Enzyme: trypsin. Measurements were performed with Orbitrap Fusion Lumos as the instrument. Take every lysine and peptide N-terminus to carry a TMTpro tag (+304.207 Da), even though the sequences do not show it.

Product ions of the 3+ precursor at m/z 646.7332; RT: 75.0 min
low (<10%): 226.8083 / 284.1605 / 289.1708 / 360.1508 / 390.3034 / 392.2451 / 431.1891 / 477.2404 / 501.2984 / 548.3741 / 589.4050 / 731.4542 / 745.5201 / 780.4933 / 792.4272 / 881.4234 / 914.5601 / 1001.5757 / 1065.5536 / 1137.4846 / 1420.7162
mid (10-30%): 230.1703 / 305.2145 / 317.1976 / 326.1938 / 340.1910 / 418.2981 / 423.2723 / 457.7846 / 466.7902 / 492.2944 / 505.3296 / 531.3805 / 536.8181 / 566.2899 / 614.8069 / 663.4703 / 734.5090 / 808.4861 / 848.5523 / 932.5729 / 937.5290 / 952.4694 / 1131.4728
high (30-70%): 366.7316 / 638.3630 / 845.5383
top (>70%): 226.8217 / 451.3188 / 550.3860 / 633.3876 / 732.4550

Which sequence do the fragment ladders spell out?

The 3+ precursor at m/z 646.7332 corresponds to a neutral mass of 1937.178 Da.

Starting from water plus a proton (19.018), the y series reads from the C-terminus:
y1 451.3188: +432.3010 = K(+304.21)
y2 550.3860: +99.0672 = V
y3 663.4703: +113.0843 = L/I
y4 734.5090: +71.0387 = A
y5 848.5523: +114.0433 = N
Step from the last y ion to MH+: 1089.63 = a gap (residues unknown)

b series, reading in from the N-terminus, initial value a proton (1.007):
b1 392.2451: +391.2378 = S with the terminal +304.21
b2 505.3296: +113.0845 = L/I
b3 633.3876: +128.0580 = Q
b4 732.4550: +99.0674 = V
b5 845.5383: +113.0833 = L/I
b6 932.5729: +87.0346 = S

Given the precursor mass, the b ion at 932.5729 and the y ion at 848.5523 break bonds that are 158.07 apart: a gap that may be A + S, or G + T (this step gives no order)

Together the steps give SLQVLS<gap 158.07>NALVK, with each open stretch written as its mass. Each L may be isoleucine.

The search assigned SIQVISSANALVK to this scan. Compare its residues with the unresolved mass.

The gap of 158.07 is SA, calculated 158.069.
Peptide mass: 1937.181 Da (calculated).

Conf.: 99%
Peak annotations: 305.2145 cleaved tag | 360.1508 int SSAN | 392.2451 b1 | 451.3188 y1 | 505.3296 b2 | 550.3860 y2 | 633.3876 b3 | 663.4703 y3 | 732.4550 b4 | 734.5090 y4 | 845.5383 b5 | 848.5523 y5 | 914.5601 b6-H2O | 932.5729 b6